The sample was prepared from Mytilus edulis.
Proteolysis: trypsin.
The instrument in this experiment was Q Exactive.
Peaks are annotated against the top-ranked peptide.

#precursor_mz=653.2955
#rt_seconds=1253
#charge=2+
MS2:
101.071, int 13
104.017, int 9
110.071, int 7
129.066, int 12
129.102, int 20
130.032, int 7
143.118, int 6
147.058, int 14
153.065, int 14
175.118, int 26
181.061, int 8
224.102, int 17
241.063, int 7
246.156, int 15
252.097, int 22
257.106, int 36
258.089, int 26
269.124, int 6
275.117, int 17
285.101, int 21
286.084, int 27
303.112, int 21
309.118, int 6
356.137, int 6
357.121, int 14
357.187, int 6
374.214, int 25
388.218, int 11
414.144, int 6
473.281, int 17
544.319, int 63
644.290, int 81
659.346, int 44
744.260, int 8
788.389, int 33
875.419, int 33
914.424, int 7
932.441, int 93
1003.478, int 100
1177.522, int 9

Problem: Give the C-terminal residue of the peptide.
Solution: Arginine (R).

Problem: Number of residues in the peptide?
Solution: It has 12 residues.

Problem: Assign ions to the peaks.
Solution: 175.118: y(1)+, 246.156: y(2)+, 374.214: y(3)+, 473.281: y(4)+, 544.319: y(5)+, 659.346: y(6)+, 788.389: y(7)+, 875.419: y(8)+, 932.441: y(9)+, 1003.478: y(10)+, 1177.522: y(11)+, 303.112: b(2)+, 357.187: y(3)-NH3+, 914.424: y(9)-H2O+, 285.101: b(2)-H2O+, 286.084: b(2)-NH3+, 356.137: b(3)-H2O+, 357.121: b(3)-NH3+, 414.144: b(4)-NH3+, 744.260: b(7)-H2O+, 101.071: a(1)+, 275.117: a(2)+, 644.290: parent-H2O++, 129.066: internal-AG

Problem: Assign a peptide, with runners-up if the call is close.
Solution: QC[+71.0371]AGSEDAVQAR (confidence 0.90)

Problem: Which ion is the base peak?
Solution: The ion at m/z 1003.478 is y(10)+, corresponding to the last 10 residues (AGSEDAVQAR), charge 1+.

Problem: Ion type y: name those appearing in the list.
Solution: y1, y2, y3, y4, y5, y6, y7, y8, y9, y10 and y11.

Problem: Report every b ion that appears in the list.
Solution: b2.

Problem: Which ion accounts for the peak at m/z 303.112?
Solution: The peak at m/z 303.112 is b(2)+: the first 2 residues (QC), charge 1+.